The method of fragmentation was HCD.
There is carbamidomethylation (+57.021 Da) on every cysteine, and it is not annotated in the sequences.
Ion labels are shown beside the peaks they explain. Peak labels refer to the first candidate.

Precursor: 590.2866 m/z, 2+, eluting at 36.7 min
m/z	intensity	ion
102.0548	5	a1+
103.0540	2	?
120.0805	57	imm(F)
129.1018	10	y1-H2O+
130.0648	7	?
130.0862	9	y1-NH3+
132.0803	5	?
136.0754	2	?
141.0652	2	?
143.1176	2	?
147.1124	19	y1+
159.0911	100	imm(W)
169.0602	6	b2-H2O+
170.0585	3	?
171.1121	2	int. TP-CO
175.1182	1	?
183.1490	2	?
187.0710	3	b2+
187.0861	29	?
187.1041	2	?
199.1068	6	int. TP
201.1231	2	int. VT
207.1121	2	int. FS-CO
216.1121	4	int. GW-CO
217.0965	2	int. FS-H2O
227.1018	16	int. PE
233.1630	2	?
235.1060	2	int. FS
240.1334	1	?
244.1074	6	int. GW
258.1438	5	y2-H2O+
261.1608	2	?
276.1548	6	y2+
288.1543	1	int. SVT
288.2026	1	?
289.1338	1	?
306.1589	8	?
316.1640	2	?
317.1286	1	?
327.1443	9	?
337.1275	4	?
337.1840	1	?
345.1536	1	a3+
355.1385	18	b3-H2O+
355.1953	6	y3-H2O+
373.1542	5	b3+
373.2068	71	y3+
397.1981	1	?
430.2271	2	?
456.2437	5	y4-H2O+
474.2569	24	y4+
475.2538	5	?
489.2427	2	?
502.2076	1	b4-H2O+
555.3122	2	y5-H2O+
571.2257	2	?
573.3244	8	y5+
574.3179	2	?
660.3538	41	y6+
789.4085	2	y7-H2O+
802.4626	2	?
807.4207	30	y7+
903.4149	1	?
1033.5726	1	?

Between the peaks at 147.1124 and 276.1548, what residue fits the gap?
That is a gap of 129.0424, so it matches glutamate (E) (residue mass 129.0426).

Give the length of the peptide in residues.
The peptide has 10 residues.

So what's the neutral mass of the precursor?
That works out to 1178.559 Da: (m/z − 1.00728) × 2.

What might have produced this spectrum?
EGWFSVTPEK
Conf.: near certain